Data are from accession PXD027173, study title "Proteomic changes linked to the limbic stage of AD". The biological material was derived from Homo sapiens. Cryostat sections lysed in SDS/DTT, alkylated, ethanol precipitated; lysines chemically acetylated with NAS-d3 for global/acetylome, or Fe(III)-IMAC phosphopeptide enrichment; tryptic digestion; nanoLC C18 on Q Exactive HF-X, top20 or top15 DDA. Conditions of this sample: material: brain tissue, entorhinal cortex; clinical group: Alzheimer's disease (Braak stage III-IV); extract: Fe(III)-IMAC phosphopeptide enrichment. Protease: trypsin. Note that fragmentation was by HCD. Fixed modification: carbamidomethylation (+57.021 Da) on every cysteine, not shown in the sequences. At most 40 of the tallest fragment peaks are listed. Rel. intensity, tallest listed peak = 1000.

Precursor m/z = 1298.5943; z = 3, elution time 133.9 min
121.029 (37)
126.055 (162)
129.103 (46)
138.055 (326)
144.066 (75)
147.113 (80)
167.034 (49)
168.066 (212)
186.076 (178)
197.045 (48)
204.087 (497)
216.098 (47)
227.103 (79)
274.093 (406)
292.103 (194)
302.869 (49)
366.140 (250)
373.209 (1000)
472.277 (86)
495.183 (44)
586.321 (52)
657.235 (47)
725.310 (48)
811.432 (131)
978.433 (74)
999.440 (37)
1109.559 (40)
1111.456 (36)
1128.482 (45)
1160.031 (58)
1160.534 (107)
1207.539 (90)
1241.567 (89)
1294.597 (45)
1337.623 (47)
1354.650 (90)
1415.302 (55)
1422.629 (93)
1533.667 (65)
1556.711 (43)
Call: QQGLEDAEQELLSDDASSVSQIQSQTQS[+79.9663]PQNVPEK (confidence 90%)
Chemical formula: C156H254N45O69P | Monoisotopic mass: 3892.7488 Da | Backbone bonds with an ion: 13 of 34 | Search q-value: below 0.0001 | Source protein: Gamma-adducin (ADD3, Q9UEY8) | Neutral mass: 3892.761 Da
Annotated peaks: 147.11 = y1; 373.21 = y3; 472.28 = y4; 586.32 = y5; 811.43 = y7; 978.43 = y8; 1207.54 = y10; 1422.63 = y12; 999.44 = b9; 1128.48 = b10; 1241.57 = b11; 1354.65 = b12; 1556.71 = b14; 129.10 = y1-18; 1109.56 = y10-98; 1533.67 = y13-17; 1160.53 = y21-18(2+); 725.31 = b7-17; 1111.46 = b10-17; 1337.62 = b12-17; 216.10 = int. SQ; 227.10 = int. PE